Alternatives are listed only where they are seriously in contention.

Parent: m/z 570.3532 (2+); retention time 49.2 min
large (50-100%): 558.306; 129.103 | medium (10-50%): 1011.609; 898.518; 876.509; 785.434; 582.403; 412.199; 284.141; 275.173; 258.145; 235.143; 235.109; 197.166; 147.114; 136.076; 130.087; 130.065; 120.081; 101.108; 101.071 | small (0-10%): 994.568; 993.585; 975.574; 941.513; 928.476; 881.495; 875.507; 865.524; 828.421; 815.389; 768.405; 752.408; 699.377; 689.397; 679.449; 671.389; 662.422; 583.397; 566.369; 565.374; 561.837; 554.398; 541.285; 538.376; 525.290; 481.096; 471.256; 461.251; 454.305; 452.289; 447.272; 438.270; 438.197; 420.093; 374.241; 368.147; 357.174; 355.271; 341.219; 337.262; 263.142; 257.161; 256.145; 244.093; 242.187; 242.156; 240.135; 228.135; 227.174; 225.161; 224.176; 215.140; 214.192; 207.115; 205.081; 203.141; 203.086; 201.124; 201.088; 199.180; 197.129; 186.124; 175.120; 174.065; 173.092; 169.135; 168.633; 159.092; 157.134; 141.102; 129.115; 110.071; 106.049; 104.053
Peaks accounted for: y(1) +K 147.114 | y(2) +Q 275.173 | y(3) +W 461.251 | y(4) +P 558.306 | y(5) +L 671.389 | y(6) +N 785.434 | y(7) +I 898.518 | y(8) +L 1011.609 | b(2) +KL 242.187 | b(3) +I 355.271 | b(5) +NL 582.403 | b(6) +P 679.449 | b(7) +W 865.524 | b(8) +Q 993.585 | y(1)-H2O 129.103 | y(1)-NH3 130.087 | y(2)-H2O 257.161 | y(2)-NH3 258.145 | y(4)-NH3 541.285 | y(6)-NH3 768.405 | y(7)-NH3 881.495 | y(8)-NH3 994.568 | b(2)-H2O 224.176 | b(2)-NH3 225.161 | b(3)-H2O 337.262 | b(4)-NH3 452.289 | b(5)-NH3 565.374 | b(6)-NH3 662.422 | b(8)-H2O 975.574 | a(1) 101.108 | a(2) 214.192 | p-NH3(2+) 561.837 | internal LI-CO 199.180 | internal LI 227.174 | internal IN 228.135 | internal PW-CO 256.145 | internal PW 284.141 | internal LIN 341.219 | internal PWQ 412.199 | internal INLP 438.270 | internal LINL 454.305 | Imm-Q 101.071 | Imm-W 159.092
What it could be:
1) KLINLPWQK	99%
Calculated monoisotopic mass: 1138.6863 Da
Error: +4.9 ppm
Backbone bonds with an ion: 8 of 8
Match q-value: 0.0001
Measured neutral mass: 1138.692 Da
Order not shown by the fragments: none

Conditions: Sample origin: Saccharomyces cerevisiae. The sample: material: mitochondria; genotype: fmp40 deletion; method: Orbitrap Exploris 480, DDA positive mode. The digest was prepared with trypsin. Spectra were acquired by HCD fragmentation.